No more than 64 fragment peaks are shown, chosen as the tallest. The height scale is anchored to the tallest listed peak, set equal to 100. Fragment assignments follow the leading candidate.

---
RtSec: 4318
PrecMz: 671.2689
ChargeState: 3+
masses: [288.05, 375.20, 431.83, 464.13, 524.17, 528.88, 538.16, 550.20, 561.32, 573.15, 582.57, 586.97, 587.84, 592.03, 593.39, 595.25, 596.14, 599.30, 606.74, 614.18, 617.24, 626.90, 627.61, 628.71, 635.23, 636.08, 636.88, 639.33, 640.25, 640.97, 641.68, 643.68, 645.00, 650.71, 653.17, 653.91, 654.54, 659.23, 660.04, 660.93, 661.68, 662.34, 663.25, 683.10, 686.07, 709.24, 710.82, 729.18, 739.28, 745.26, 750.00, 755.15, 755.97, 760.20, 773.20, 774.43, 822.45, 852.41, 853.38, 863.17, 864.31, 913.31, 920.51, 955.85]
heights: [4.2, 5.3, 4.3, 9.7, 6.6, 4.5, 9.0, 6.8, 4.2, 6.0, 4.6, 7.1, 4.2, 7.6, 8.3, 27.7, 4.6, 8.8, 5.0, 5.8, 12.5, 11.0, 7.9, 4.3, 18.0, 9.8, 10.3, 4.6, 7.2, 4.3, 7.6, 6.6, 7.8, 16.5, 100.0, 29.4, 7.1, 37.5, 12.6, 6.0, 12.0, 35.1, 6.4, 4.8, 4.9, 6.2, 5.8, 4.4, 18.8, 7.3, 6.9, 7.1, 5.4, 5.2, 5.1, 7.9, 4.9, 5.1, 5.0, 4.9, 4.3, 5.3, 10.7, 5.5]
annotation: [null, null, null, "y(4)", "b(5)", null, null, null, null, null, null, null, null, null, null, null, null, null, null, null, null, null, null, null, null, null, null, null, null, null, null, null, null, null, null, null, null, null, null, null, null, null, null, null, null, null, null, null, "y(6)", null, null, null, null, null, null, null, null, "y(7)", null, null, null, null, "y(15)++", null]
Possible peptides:
* N[Deamidated]GSDC[Methylthio]PDKFC[Methylthio]LFQSETK (confidence 0.60)
* another sequence or form (confidence 0.40)

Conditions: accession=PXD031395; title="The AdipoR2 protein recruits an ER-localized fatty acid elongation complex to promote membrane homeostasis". The study's record names Caenorhabditis elegans and Homo sapiens. Recorded for this sample: material: whole worms; extract: anti-HA immunoprecipitate; method: Orbitrap Fusion, CID ion trap. Protein digestion was performed with trypsin. Tandem mass spectra were obtained by CID. Fragment tolerance: 0.5 m/z.